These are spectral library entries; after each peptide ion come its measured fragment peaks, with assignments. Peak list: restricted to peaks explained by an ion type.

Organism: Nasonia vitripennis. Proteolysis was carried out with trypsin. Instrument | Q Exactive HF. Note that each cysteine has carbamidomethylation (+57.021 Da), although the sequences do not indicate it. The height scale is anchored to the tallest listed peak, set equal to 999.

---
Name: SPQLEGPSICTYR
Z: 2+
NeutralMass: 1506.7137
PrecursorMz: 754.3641
peakList:
  136.076: 312  # imm(Y)
  157.097: 241  # a2
  175.119: 294  # y1
  185.092: 151  # b2
  295.139: 117  # b3-H2O
  313.150: 292  # b3
  426.234: 211  # b4
  555.277: 159  # b5
  896.429: 411  # y7
  953.451: 999  # y8
  1082.491: 728  # y9
  1195.579: 406  # y10
Match probability: 99%

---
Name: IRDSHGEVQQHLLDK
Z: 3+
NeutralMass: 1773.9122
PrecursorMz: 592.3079
peakList:
  129.102: 604  # y1-H2O
  130.086: 334  # y1-NH3
  147.112: 477  # y1
  251.150: 187  # internal-HL
  262.139: 539  # y2
  305.158: 254  # b5^2
  313.186: 598  # y5^2
  333.669: 454  # b6^2
  375.225: 325  # y3
  385.220: 207  # b3
  398.190: 999  # b7^2
  447.723: 313  # b8^2
  472.249: 119  # b4
  488.307: 179  # y4
  490.780: 116  # y8^2
  511.753: 261  # b9^2
  575.782: 380  # b10^2
  583.807: 130  # y10^2
  584.306: 171  # y10^2 isotope
  586.309: 133  # prec-H2O^3
  586.636: 431  # prec-NH3^3
  609.310: 281  # b5
  625.366: 277  # y5
  700.854: 290  # b12^2
  736.396: 135  # y6-NH3
  757.396: 129  # b13^2
  795.373: 321  # b7
  814.911: 285  # b14^2
  815.409: 405  # b14^2 isotope
  881.483: 283  # y7
  894.438: 214  # b8
  980.545: 233  # y8
  1022.507: 167  # b9
  1150.552: 206  # b10
Match probability: 90%

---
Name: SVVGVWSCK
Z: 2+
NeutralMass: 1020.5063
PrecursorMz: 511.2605
peakList:
  72.081: 473  # imm(V)
  84.081: 105  # imm(K-NH3)
  129.102: 324  # y1-H2O
  130.086: 25  # y1-NH3
  147.112: 101  # y1
  159.090: 105  # imm(W)
  159.112: 999  # a2
  187.107: 605  # b2
  307.143: 124  # y2
  343.197: 24  # b4
  394.174: 195  # y3
  580.253: 269  # y4
  679.328: 94  # y5
  736.343: 401  # y6
  835.409: 304  # y7
Match probability: 99%

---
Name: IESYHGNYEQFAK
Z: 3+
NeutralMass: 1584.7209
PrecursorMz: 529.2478
peakList:
  110.071: 576  # imm(H)
  120.081: 316  # imm(F)
  129.102: 999  # y1-H2O
  130.086: 259  # y1-NH3
  136.076: 377  # imm(Y)
  147.112: 503  # y1
  201.124: 103  # y2-NH3
  215.139: 258  # a2
  218.149: 252  # y2
  243.134: 59  # b2
  523.576: 229  # prec-NH3^3
  547.254: 240  # y9^2
  672.315: 105  # y11^2
  727.827: 100  # y12-H2O^2
  728.333: 107  # y12-H2O^2 isotope
  736.828: 144  # y12^2
  956.440: 178  # y8
Match probability: 99%

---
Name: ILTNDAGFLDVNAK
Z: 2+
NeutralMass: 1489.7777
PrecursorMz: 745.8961
peakList:
  120.081: 301  # imm(F)
  129.102: 505  # y1-H2O
  130.086: 141  # y1-NH3
  147.113: 263  # y1
  187.144: 220  # internal-LT-CO
  197.128: 93  # internal-LT-H2O
  199.180: 999  # a2
  200.139: 75  # y2-H2O
  201.123: 104  # y2-NH3
  215.139: 273  # internal-LT
  216.098: 202  # internal-TN
  218.150: 155  # y2
  227.175: 662  # b2
  230.077: 98  # internal-ND
  315.167: 109  # y3-NH3
  328.222: 118  # b3
  331.124: 329  # internal-TND
  332.193: 335  # y3
  402.161: 84  # internal-TNDA
  431.261: 357  # y4
  444.208: 103  # internal-LTND
  546.288: 305  # y5
  659.373: 334  # y6
  737.383: 138  # prec-NH3^2
  806.443: 207  # y7
  863.462: 726  # y8
  934.498: 426  # y9
  1049.526: 306  # y10
  1163.568: 253  # y11
  1247.596: 90  # y12-NH3
  1264.614: 415  # y12
Match probability: 99%

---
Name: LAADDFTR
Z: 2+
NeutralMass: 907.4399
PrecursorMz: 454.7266
peakList:
  74.061: 31  # imm(T)
  86.097: 999  # imm(L/I)
  88.040: 31  # imm(D)
  120.081: 104  # imm(F)
  157.133: 304  # a2
  175.119: 74  # y1
  185.128: 202  # b2
  423.237: 65  # y3
  538.259: 91  # y4
  653.288: 52  # y5
  724.323: 144  # y6
  795.355: 50  # y7
Match probability: 99%